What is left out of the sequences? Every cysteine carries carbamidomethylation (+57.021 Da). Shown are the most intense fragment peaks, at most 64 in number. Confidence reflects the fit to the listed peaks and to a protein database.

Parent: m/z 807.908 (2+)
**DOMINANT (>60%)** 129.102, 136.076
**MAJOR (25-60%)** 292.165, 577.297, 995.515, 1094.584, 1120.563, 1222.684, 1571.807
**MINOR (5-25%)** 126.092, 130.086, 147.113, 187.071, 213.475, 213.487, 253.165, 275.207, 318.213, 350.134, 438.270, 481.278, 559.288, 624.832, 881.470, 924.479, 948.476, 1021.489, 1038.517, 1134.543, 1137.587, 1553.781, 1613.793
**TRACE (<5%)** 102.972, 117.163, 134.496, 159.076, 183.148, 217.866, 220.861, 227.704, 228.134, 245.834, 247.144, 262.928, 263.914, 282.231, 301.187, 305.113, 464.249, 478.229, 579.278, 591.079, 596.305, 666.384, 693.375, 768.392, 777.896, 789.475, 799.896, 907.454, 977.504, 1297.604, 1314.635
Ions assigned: y1 (147.11) | y2 (318.21) | y3 (481.28) | y4 (596.31) | y7 (924.48) | y8 (1038.52) | y9 (1137.59) | b2 (187.07) | b3 (350.13) | b4 (478.23) | b5 (577.30) | b10 (1134.54) | b11 (1297.60) | y1-H2O (129.10) | y1-NH3 (130.09) | y2-NH3 (301.19) | y3-NH3 (464.25) | y4-NH3 (579.28) | y7-NH3 (907.45) | y8-NH3 (1021.49) | y9-NH3 (1120.56) | y10-NH3++ (624.83) | b5-H2O (559.29) | a2 (159.08) | immonium Y (136.08)
Possible sequences: {"DAYKVNTNLDYK[+43.0058]K": "90%"}
Mods: carbamylation on K12
Formula: C71H111N19O24
Calculated mass: 1613.8049 Da
Intensity explained: 52%
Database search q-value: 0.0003
Protein match: Nebulin (Neb, A0A571BF58)
Order not shown by the fragments: D1-A2, T7-L9

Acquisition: The biological source of the sample is Mus musculus. Conditions of this sample: genotype: PABPN1 knockdown (shRNA); extract: acetyl-lysine peptide enrichment. The proteins were cleaved with trypsin. MS/MS acquired on Q Exactive.